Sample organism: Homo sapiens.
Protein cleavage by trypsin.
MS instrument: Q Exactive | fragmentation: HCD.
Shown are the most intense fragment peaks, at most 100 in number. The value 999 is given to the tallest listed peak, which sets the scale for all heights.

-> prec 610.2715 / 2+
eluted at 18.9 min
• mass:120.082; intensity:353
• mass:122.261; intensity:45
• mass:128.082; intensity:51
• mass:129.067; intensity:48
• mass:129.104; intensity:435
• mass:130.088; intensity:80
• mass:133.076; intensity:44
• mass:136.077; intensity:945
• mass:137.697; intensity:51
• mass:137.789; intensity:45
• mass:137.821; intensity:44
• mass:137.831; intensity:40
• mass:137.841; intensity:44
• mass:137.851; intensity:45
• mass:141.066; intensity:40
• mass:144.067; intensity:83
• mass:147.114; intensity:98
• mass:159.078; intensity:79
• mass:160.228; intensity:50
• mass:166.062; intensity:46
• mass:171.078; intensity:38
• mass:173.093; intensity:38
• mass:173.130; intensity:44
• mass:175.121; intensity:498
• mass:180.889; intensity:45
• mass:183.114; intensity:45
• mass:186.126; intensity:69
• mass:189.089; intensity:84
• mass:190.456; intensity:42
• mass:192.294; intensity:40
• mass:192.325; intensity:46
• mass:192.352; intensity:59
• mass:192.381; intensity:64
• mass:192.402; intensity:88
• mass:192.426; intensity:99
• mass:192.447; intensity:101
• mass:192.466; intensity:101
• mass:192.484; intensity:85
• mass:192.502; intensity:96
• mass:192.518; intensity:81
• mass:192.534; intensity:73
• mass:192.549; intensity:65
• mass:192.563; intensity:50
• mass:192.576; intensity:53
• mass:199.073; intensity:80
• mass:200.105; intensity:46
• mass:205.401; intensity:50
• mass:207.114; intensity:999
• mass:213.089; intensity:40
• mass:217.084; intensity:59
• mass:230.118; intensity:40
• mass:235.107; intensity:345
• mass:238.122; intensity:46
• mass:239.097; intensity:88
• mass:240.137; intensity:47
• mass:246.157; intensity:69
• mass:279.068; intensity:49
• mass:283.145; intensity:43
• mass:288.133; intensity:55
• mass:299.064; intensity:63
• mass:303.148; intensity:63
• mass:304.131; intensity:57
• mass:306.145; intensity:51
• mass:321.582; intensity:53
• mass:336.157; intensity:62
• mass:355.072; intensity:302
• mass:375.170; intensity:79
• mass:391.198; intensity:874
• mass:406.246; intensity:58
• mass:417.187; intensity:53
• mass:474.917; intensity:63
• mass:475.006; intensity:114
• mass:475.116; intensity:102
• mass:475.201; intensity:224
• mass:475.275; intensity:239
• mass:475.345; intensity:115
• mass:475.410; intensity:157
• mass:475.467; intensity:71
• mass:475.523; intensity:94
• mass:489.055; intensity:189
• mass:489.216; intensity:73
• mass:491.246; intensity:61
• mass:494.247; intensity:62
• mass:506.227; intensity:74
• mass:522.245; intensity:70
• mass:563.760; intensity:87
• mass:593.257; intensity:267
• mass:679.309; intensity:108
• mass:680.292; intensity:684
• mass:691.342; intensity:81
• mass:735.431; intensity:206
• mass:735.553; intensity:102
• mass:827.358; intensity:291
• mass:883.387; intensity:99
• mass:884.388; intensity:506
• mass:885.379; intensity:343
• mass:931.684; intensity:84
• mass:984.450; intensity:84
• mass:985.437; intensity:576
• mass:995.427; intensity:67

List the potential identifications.
1. AYTGFSSN(+0.98)SER [almost certain]

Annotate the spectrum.
y1 at 175.121, y3 at 391.198, y4 at 506.227, y5 at 593.257, y6 at 680.292, y7 at 827.358, y8 at 884.388, y9 at 985.437, b2 at 235.107, b3 at 336.157, y5-H2O++ at 288.133, b4-H2O at 375.170, b5-H2O at 522.245, a2 at 207.114, internal TG-H2O at 141.066, internal TG at 159.078, internal SE-CO at 189.089, internal SE-H2O at 199.073, internal SE at 217.084, Imm-F at 120.082, Imm-Y at 136.077

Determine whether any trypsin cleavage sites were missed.
No missed cleavages.

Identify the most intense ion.
The peak at m/z 207.114 is a2: the first 2 residues (AY), charge 1+, minus CO.